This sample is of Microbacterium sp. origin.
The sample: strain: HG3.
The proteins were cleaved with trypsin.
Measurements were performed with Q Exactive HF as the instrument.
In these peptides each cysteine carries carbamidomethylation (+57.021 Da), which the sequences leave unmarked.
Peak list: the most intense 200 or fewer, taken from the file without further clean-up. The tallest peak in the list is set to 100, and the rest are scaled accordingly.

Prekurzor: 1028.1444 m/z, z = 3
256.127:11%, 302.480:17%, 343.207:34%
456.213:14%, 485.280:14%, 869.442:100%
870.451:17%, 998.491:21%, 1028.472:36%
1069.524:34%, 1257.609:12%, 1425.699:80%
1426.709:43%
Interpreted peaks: 256.127 internal SAP, 343.207 y3, 485.280 y5, 869.442 y9, 870.451 y9 M+1, 998.491 y10, 1069.524 y11, 1257.609 y13, 1425.699 y15, 1426.709 y15 M+1
Candidate: NLSETQNEQSAPASEAPATSAEPTGEAAPAR [60%]